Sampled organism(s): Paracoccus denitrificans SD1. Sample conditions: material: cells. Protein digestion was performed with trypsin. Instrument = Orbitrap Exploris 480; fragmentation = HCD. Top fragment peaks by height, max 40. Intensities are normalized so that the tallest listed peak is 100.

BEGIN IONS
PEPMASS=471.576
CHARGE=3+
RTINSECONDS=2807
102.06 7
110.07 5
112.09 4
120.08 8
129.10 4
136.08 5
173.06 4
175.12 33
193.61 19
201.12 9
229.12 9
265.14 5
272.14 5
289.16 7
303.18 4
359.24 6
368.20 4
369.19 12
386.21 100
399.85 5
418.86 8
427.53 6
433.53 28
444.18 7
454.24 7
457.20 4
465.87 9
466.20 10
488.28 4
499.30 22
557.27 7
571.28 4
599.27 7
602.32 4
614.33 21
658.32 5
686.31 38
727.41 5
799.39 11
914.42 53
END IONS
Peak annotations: 175.12 (y1 +R) | 289.16 (y2 +N) | 386.21 (y3 +P) | 193.61 (y3 2+) | 499.30 (y4 +I) | 614.33 (y5 +D) | 727.41 (y6 +I) | 173.06 (b2 +DG) | 444.18 (b4 +DR) | 557.27 (b5 +I) | 686.31 (b6 +E) | 799.39 (b7 +I) | 914.42 (b8 +D) | 272.14 (y2-NH3) | 368.20 (y3-H2O) | 369.19 (y3-NH3) | 658.32 (a6) | 201.12 (int ID-CO) | 229.12 (int ID) | 102.06 (imm. E) | 112.09 (imm. R-NH3)
Peptide call: DGDRIEIDIPNR
Conf.: 99%
Chemical formula: C58H97N19O22 | Calculated mass: 1411.7056 Da | Bonds covered: 9 of 11 | Source protein: Dihydroxy-acid dehydratase (ilvD, A1B673) | Order not fixed by the main ion series: D1-G2, D3-R4